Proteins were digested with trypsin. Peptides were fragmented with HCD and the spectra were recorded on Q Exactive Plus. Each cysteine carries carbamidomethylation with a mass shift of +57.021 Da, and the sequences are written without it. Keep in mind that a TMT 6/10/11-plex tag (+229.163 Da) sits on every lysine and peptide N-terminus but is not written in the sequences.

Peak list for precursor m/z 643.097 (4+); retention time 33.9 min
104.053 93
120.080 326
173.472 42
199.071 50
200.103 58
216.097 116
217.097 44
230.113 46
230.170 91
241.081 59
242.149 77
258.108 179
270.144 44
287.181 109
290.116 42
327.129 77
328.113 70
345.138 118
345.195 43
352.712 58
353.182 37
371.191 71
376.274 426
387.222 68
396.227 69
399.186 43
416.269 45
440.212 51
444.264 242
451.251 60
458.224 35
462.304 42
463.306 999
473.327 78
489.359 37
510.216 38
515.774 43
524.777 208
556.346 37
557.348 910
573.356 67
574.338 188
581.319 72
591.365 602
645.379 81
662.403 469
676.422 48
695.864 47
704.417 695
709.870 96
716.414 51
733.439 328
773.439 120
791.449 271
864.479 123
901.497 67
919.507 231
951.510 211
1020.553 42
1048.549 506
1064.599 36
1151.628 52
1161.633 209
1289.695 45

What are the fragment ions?
376.274 (y1 +K) | 463.306 (y2 +S) | 591.365 (y3 +Q) | 662.403 (y4 +A) | 733.439 (y5 +A) | 864.479 (y6 +M) | 951.510 (y7 +S) | 1064.599 (y8 +L) | 1151.628 (y9 +S) | 345.195 (b1 +D) | 444.264 (b2 +V) | 557.348 (b3 +I) | 704.417 (b4 +F) | 791.449 (b5 +S) | 919.507 (b6 +Q) | 1048.549 (b7 +E) | 1161.633 (b8 +L) | 1289.695 (b9 +Q) | 573.356 (y3-H2O) | 574.338 (y3-NH3) | 287.181 (y3-H2O²⁺) | 645.379 (y4-NH3) | 716.414 (y5-NH3) | 695.864 (y11-H2O²⁺) | 773.439 (b5-H2O) | 901.497 (b6-H2O) | 416.269 (a2) | 676.422 (a4) | 1020.553 (a7) | 200.103 (internal AQ) | 216.097 (internal SQ) | 230.113 (internal QE-CO) | 242.149 (internal LQ) | 258.108 (internal QE) | 290.116 (internal SMA) | 327.129 (internal SQE-H2O) | 345.138 (internal SQE) | 353.182 (internal QEL-H2O) | 371.191 (internal QEL) | 458.224 (internal SQEL) | 104.053 (imm(M)) | 120.080 (imm(F)) | 230.170 (cleaved tag)

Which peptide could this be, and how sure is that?
1) DVIFSQELQESLSMAAQSK, probability 90%

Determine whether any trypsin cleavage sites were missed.
There are none.

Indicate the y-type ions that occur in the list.
y1, y2, y3, y4, y5, y6, y7, y8 and y9.

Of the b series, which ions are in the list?
b1, b2, b3, b4, b5, b6, b7, b8 and b9.

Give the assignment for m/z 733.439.
The annotation at m/z 733.439 is y5, which stands for the last 5 residues (AAQSK), charge 1+.